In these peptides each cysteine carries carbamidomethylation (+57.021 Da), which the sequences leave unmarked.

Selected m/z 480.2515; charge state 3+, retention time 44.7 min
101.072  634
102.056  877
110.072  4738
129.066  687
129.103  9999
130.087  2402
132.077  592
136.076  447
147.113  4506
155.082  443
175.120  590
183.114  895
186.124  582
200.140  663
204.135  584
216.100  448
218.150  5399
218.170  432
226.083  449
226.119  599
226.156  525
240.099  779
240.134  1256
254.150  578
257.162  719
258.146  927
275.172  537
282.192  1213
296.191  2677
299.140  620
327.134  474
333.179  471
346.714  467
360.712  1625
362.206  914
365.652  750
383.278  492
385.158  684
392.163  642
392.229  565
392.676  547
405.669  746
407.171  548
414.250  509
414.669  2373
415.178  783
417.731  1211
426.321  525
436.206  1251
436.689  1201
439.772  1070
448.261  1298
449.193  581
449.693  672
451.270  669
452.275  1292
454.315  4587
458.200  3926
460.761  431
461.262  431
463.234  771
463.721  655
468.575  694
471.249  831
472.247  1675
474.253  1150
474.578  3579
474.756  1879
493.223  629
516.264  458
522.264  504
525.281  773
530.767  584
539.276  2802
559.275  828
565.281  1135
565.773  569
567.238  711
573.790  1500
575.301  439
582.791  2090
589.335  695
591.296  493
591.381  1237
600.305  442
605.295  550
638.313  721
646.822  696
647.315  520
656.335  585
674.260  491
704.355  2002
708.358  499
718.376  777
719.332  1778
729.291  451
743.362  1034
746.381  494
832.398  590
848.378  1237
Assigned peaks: 147.113 -> y1, 275.172 -> y2, 362.206 -> y3, 605.295 -> y5, 719.332 -> y6, 848.378 -> y7, 493.223 -> y8 2+, 383.278 -> b3, 454.315 -> b4, 296.191 -> b5 2+, 360.712 -> b6 2+, 417.731 -> b7 2+, 474.756 -> b8 2+, 539.276 -> b9 2+, 582.791 -> b10 2+, 646.822 -> b11 2+, 129.103 -> y1-H2O, 130.087 -> y1-NH3, 257.162 -> y2-H2O, 258.146 -> y2-NH3, 530.767 -> b9-NH3 2+, 573.790 -> b10-H2O 2+, 638.313 -> b11-NH3 2+, 426.321 -> a4, 474.253 -> prec-H2O 3+, 474.578 -> prec-NH3 3+, 101.072 -> Imm-Q, 102.056 -> Imm-E, 110.072 -> Imm-H
Shortlist:
1. RLLAHENNESQK - 0.99
Modifications: none
Chemical formula: C59H99N21O21
Calculated mass: 1437.7324 Da
Share of listed intensity explained: 48%
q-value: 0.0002
Protein match: Sister chromatid cohesion protein PDS5 (PDS5, Q04264)
Observed mass: 1437.733 Da

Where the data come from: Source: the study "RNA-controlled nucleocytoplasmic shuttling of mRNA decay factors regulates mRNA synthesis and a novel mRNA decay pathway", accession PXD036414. Taxonomy: Saccharomyces cerevisiae. FLAG-tagged Xrn1 interactome affinity purified from yeast, separated by SDS-PAGE, in-gel trypsin digestion, LC-MS/MS on Q Exactive. The digest was prepared with trypsin. Fragment spectra were generated by HCD and measured on Q Exactive.